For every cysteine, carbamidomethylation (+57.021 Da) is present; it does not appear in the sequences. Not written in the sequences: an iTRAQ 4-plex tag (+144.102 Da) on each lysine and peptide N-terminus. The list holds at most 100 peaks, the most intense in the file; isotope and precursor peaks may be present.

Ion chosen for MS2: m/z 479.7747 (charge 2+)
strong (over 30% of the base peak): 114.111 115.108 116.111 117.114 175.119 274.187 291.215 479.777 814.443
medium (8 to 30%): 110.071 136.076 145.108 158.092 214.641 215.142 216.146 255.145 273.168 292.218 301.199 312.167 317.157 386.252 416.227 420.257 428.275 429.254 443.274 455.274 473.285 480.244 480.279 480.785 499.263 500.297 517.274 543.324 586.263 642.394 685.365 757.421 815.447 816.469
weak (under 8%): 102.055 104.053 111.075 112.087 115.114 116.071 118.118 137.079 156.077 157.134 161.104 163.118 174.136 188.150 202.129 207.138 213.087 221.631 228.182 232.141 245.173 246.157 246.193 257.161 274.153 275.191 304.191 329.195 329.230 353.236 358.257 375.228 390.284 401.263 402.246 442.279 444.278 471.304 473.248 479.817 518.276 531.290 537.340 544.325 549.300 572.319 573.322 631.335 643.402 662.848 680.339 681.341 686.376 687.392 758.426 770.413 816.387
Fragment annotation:
112.087,immonium R-NH3
114.111,reporter ion
115.108,reporter ion
115.114,reporter ion
116.111,reporter ion
117.114,reporter ion
118.118,reporter ion iso1
145.108,tag ion
158.092,y1-NH3
174.136,a1
175.119,y1
202.129,b1
255.145,y2-NH3
312.167,y3-NH3
317.157,b2
329.195,y3
416.227,b3
442.279,y4
479.777,p^2
480.279,p^2 iso1
480.785,p^2 iso2
499.263,b4-H2O
517.274,b4
518.276,b4 iso1
543.324,y5
544.325,y5 iso1
642.394,y6
643.402,y6 iso1
757.421,y7
758.426,y7 iso1
Peptide: GDVTIGPR
Est. probability: 0.99
Elemental formula: C38[13C]3H71N12[15N]O13 | Mass error: -1.8 ppm | Matched intensity: 50% | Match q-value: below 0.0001 | Protein match: Dynactin subunit 6 (Dctn6, Q9WUB4) | Position in protein: 25-32 | Organism: Mus musculus | Order not shown by the fragments: G6-P7

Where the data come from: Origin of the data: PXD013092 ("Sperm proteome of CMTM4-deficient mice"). Material from Mus musculus was analysed. Proteins were subjected to digestion with trypsin. The instrument in this experiment was Q Exactive.